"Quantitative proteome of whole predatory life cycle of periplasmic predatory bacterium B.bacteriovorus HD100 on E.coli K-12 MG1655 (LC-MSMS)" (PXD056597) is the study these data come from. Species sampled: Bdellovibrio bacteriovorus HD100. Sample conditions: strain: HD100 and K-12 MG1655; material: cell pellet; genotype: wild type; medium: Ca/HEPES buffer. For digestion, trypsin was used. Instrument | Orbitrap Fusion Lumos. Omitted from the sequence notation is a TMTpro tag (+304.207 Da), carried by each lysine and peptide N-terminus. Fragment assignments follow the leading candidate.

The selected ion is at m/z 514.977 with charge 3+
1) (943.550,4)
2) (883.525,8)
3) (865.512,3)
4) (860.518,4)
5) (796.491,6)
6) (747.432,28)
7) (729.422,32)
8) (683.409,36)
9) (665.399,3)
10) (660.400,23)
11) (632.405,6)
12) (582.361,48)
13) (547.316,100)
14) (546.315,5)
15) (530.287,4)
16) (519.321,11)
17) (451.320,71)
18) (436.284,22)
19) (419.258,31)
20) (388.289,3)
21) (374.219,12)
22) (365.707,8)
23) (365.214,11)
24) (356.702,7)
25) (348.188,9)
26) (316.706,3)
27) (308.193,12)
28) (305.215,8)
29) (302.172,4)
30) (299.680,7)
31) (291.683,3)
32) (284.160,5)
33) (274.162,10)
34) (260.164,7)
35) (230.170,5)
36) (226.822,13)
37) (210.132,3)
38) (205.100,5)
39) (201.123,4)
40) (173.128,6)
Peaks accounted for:
173.128: int(IS-CO)
201.123: int(IS)
284.160: int(SLT-H2O)
291.683: y2^2
302.172: int(SLT)
305.215: tag ion
419.258: b1
451.320: y1
519.321: a2
530.287: b2-NH3
547.316: b2
582.361: y2
632.405: a3
660.400: b3
665.399: y3-H2O
683.409: y3
729.422: b4-H2O
747.432: b4
796.491: y4
860.518: b5
865.512: y5-H2O
883.525: y5
943.550: b6-H2O
Ranked matches: {"NQISLTMK": "high"}
Chemical formula: C55[13C]14H121N13[15N]4O19S
Calculated mass: 1541.9096 Da
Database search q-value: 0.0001
Protein match: S1 motif domain-containing protein (Bd0954, Q6MPA5)
Position in protein: 711-718
Organism: Bdellovibrio bacteriovorus
Measured neutral mass: 1541.909 Da